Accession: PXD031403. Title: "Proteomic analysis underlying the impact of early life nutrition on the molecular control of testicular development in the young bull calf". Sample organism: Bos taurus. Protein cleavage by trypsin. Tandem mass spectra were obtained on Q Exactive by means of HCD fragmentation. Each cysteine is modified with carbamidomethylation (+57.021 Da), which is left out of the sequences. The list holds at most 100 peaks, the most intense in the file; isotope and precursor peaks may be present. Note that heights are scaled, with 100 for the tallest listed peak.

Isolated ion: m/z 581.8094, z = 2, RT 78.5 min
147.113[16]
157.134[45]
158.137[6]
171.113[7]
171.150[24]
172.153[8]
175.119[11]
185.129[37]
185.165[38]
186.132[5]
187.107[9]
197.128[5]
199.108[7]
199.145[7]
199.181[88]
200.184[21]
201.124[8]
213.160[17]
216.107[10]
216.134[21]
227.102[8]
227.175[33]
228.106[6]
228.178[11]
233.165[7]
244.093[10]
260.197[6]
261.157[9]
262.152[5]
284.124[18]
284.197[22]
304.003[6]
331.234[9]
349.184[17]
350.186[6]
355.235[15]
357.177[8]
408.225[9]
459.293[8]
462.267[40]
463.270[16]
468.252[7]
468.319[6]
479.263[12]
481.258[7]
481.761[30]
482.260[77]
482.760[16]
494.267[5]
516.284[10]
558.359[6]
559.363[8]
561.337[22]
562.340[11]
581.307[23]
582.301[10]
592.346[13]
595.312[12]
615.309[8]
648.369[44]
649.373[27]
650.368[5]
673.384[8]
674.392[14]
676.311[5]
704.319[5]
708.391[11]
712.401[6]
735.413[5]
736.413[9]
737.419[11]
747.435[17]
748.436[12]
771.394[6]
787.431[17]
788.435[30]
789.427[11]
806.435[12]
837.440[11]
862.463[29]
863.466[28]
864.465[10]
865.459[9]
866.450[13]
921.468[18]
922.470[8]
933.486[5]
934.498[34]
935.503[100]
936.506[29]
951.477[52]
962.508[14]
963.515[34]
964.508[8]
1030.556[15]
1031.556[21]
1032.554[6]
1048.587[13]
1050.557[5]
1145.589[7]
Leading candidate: GALDDVIAFGGK [90%]
Mods: none
Molecular formula: C52H83N13O17
Theoretical neutral mass: 1161.6030 Da
Precursor mass error: +1.1 ppm
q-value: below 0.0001
From protein: Inactive tyrosine-protein kinase PEAK1 (PEAK1, E1B8H0)
Taxon: Bos taurus
Precursor neutral mass: 1161.604 Da
Order taken from the database: G1-L3, D5-V6
Assignments: 147.113 [y1], 261.157 [y3], 408.225 [y4], 479.263 [y5], 592.346 [y6], 806.435 [y8], 921.468 [y9], 357.177 [b4], 187.107 [y2-NH3], 674.392 [y7-NH3], 788.435 [y8-H2O], 922.470 [y9 M+1]
Looks chimeric with: AIVAIENPADVSVISSR, 3+, precursor 580.99. Ions: 175.119 [y1], 185.129 [b2], 262.152 [y2], 284.197 [b3], 349.184 [y3], 355.235 [b4], 462.267 [y4], 468.319 [b5], 561.337 [y5], 648.369 [y6], 747.435 [y7], 862.463 [y8], 1030.556 [y10]